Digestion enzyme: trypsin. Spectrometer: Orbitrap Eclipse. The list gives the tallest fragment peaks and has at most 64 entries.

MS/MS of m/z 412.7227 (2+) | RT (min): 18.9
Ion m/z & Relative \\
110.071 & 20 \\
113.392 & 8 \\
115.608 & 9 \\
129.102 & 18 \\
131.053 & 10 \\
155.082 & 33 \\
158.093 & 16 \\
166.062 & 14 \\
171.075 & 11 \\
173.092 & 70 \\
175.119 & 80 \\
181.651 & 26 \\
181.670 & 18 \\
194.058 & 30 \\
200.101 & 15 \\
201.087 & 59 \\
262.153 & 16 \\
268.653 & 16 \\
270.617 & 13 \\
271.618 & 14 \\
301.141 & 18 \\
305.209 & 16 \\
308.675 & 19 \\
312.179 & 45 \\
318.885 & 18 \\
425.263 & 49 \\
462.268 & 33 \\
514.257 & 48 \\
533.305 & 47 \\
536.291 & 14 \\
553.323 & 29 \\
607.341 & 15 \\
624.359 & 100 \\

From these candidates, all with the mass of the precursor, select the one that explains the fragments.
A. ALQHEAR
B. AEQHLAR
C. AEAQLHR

The answer is C. Matched ions (b and y): 1 for A, 3 for B and 6 for C.

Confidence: confident, 99%
Fragment assignments: 175.12 [y1]; 312.18 [y2]; 425.26 [y3]; 553.32 [y4]; 624.36 [y5]; 201.09 [b2]; 158.09 [y1-NH3]; 536.29 [y4-NH3]; 268.65 [y4-NH3^2]; 173.09 [a2]; 200.10 [internal AQ]; 110.07 [imm H]